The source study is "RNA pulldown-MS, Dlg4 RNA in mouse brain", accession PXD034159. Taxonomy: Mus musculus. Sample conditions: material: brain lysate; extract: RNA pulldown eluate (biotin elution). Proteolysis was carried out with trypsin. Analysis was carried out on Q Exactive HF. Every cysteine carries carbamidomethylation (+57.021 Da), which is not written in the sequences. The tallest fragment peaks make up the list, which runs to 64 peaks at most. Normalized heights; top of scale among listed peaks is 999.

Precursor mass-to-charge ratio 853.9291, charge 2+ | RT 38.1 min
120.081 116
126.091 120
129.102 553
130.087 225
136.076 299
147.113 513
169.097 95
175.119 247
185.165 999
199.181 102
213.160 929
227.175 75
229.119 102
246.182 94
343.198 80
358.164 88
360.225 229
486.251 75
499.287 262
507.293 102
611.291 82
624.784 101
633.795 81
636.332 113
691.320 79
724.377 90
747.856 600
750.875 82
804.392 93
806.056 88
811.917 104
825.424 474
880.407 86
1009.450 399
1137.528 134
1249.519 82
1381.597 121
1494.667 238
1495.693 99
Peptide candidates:
  VILDEKEEDEFNVK, probability 99%
Modifications: none; Formula: C75H119N17O28; Calculated mass: 1705.8410 Da; Explained intensity: 73%; Bonds covered: 12 of 13; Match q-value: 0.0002; Observed mass: 1705.844 Da; Residues the ladder does not order: E8-D9
Identified fragments: a2 (185.165), b2 (213.160), y12++ (747.856), y1-H2O (129.102), y1 (147.113), y8 (1009.450), y12 (1494.667), y3 (360.225), y1-NH3 (130.087), y9 (1137.528), y11 (1381.597), imm F (120.081), y5 (636.332), int. IL-CO (199.181), y4 (507.293), int. LD (229.119), y10-H2O++ (624.784), y2 (246.182), y13++ (804.392), y7 (880.407), y10++ (633.795), y3-NH3 (343.198), y11++ (691.320), int. IL (227.175)